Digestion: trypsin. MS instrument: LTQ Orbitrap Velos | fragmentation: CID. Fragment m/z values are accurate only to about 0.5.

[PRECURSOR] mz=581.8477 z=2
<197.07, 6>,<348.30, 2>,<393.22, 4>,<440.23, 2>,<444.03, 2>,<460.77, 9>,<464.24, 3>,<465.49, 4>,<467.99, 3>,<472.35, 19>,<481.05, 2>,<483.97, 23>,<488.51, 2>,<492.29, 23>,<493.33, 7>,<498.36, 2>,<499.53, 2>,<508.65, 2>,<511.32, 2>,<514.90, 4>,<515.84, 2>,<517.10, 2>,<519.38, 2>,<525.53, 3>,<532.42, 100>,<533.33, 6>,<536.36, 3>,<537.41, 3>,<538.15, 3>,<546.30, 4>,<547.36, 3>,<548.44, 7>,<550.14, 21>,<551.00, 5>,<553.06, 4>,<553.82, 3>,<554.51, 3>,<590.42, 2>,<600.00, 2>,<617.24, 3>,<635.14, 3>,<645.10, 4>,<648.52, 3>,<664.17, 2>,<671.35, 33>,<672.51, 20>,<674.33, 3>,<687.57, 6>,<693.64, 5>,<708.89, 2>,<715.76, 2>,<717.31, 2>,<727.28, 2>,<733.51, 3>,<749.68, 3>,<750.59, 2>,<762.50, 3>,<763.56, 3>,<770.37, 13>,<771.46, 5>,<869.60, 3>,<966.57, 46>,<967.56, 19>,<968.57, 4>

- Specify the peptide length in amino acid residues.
  Length: 11 residues.

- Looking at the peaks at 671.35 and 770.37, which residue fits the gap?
  They sit 99.02 apart, and that matches valine (V) (residue mass 99.07).

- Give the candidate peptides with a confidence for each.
  VPPVVPAQTVR (99%)

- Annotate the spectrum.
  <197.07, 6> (b2),<348.30, 2> (?),<393.22, 4> (b4),<440.23, 2> (?),<444.03, 2> (?),<460.77, 9> (?),<464.24, 3> (?),<465.49, 4> (?),<467.99, 3> (?),<472.35, 19> (?),<481.05, 2> (?),<483.97, 23> (y9²⁺),<488.51, 2> (?),<492.29, 23> (b5),<493.33, 7> (b5 13C),<498.36, 2> (?),<499.53, 2> (?),<508.65, 2> (?),<511.32, 2> (?),<514.90, 4> (?),<515.84, 2> (?),<517.10, 2> (?),<519.38, 2> (?),<525.53, 3> (?),<532.42, 100> (y10²⁺),<533.33, 6> (?),<536.36, 3> (?),<537.41, 3> (?),<538.15, 3> (?),<546.30, 4> (?),<547.36, 3> (?),<548.44, 7> (?),<550.14, 21> (?),<551.00, 5> (?),<553.06, 4> (?),<553.82, 3> (?),<554.51, 3> (?),<590.42, 2> (?),<600.00, 2> (?),<617.24, 3> (?),<635.14, 3> (?),<645.10, 4> (?),<648.52, 3> (?),<664.17, 2> (?),<671.35, 33> (y6),<672.51, 20> (?),<674.33, 3> (?),<687.57, 6> (?),<693.64, 5> (?),<708.89, 2> (?),<715.76, 2> (?),<717.31, 2> (?),<727.28, 2> (?),<733.51, 3> (?),<749.68, 3> (?),<750.59, 2> (?),<762.50, 3> (?),<763.56, 3> (?),<770.37, 13> (y7),<771.46, 5> (?),<869.60, 3> (?),<966.57, 46> (y9),<967.56, 19> (y9 13C),<968.57, 4> (?)